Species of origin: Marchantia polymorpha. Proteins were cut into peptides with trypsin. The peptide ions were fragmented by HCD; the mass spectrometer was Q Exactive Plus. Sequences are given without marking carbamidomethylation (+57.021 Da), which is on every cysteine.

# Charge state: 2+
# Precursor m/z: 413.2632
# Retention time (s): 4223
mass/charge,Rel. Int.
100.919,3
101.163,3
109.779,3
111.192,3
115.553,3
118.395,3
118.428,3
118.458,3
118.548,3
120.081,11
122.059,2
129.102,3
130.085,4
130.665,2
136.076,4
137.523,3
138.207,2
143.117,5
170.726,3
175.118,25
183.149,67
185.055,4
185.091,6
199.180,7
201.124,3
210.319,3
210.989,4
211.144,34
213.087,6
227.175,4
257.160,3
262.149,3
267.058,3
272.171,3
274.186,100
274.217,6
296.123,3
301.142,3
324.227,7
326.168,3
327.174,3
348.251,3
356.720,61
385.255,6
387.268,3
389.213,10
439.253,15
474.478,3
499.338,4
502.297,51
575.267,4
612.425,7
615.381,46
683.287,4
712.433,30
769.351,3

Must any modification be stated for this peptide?
Negative.

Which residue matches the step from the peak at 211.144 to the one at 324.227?
Observed difference: 113.083. Matching residue: leucine or isoleucine (L/I). Residue mass: 113.084.

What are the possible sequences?
  LPILDVR	0.99

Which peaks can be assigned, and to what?
ion	m/z
y1	175.118
y2	274.186
y3	389.213
y4	502.297
y5	615.381
y6	712.433
y6++	356.720
b2	211.144
b3	324.227
y2-NH3	257.160
a2	183.149
int(IL-CO)	199.180
int(IL)	227.175
int(PILD)	439.253

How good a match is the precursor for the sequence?
The calculated m/z comes out at 413.2633, for an error of -0.2 ppm.

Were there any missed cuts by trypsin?
Zero.

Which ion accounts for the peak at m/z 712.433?
The peak at m/z 712.433 is assigned to y6, which represents the last 6 residues (PILDVR), charge 1+.